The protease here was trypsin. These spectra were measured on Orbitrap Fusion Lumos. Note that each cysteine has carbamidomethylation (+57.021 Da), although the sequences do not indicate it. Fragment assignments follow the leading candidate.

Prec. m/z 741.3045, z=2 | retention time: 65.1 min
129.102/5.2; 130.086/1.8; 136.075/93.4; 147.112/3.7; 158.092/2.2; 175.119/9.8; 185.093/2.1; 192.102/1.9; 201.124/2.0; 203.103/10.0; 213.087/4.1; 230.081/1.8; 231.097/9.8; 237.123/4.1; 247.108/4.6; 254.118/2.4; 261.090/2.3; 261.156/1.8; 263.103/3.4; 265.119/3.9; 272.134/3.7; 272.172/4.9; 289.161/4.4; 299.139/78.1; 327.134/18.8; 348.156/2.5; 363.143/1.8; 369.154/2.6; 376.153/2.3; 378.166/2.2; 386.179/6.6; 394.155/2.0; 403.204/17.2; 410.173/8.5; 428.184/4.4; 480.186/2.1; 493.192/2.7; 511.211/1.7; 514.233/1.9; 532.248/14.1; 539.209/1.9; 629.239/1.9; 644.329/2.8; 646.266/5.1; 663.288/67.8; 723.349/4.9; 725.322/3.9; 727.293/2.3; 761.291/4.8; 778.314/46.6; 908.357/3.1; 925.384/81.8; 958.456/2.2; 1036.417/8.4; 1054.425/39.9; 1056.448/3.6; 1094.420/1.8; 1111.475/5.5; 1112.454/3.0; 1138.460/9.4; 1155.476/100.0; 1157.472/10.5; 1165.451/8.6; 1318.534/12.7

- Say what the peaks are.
  136.075 Imm-Y
158.092 y(1)-NH3
175.119 y(1)
203.103 int TE-CO
213.087 int TE-H2O
231.097 int TE
237.123 int YT-CO
247.108 int YT-H2O
261.090 int ME
263.103 int FD
265.119 int YT
272.134 y(2)-NH3
289.161 y(2)
299.139 a(2)
327.134 b(2)
378.166 int TEF
386.179 y(3)-NH3
403.204 y(3)
410.173 b(3)-H2O
428.184 b(3)
493.192 int TEFD
514.233 y(4)-H2O
532.248 y(4)
539.209 b(4)-H2O
646.266 y(5)-NH3
663.288 y(5)
761.291 y(6)-NH3
778.314 y(6)
908.357 y(7)-NH3
925.384 y(7)
1036.417 y(8)-H2O
1054.425 y(8)
1155.476 y(9)
1318.534 y(10)

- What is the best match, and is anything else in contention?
  YYTEFDMENNR
How sure: 99%

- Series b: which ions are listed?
  b2 and b3.

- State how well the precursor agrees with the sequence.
  The error is +1.0 ppm relative to the theoretical m/z of 741.3037.

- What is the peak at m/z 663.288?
  What appears at m/z 663.288 is y(5), namely the last 5 residues (MENNR), charge 1+.